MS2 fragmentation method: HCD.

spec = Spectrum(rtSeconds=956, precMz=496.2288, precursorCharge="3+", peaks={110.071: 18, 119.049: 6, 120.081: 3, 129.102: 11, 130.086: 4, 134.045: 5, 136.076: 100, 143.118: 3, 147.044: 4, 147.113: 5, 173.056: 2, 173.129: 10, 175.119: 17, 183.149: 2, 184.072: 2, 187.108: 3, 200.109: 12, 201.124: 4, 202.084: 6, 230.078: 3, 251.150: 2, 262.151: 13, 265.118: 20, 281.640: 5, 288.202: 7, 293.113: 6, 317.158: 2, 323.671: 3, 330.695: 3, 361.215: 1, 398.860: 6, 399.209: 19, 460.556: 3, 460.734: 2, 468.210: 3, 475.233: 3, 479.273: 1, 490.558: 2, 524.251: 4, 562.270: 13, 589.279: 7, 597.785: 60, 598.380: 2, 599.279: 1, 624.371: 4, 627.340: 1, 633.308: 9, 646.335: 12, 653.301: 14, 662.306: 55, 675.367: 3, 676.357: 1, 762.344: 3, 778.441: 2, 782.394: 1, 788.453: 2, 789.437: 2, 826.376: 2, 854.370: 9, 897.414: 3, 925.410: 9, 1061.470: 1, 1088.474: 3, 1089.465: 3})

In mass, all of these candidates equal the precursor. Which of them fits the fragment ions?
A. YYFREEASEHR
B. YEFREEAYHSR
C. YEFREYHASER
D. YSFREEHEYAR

Best fit: B
Series b and y, matched ions: 3 for A, 16 for B, 7 for C and 2 for D.

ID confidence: 0.99
Annotated peaks:
mz,ion
110.071,immonium H
120.081,immonium F
136.076,immonium Y
175.119,y1
200.109,y3^2
262.151,y2
265.118,a2
281.640,y4^2
293.113,b2
317.158,y5^2
398.860,y9^3
399.209,y3
524.251,y8^2
562.270,y4
597.785,y9^2
633.308,y5
653.301,y10-H2O^2
662.306,y10^2
762.344,y6
826.376,a6
854.370,b6
897.414,a7
925.410,b7
1088.474,b8